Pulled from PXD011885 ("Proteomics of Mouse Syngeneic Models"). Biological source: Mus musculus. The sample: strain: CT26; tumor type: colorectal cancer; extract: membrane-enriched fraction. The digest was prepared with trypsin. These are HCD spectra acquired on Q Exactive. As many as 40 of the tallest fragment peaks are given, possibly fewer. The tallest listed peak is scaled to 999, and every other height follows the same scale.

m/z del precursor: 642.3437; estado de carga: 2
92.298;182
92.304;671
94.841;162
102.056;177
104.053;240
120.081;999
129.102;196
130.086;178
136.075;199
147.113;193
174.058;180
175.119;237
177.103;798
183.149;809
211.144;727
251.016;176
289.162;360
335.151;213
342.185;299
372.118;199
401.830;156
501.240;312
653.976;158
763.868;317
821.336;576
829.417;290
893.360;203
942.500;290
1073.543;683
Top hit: PLMLSQLPDNR
Assignment confidence: almost certain, 99%
Molecular formula: C55H94N16O17S
Calculated monoisotopic mass: 1282.6704 Da
Precursor error: +1.9 ppm
Bond coverage: 6 of 10
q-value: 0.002
From protein: Ras-related protein Rab-33B (Rab33b, O35963)
Position in protein: 204-214
Labelled peaks:
104.05  immonium M
175.12  y1
183.15  a2
211.14  b2
289.16  y2
342.19  b3
501.24  y4
829.42  y7
942.50  y8
1073.54  y9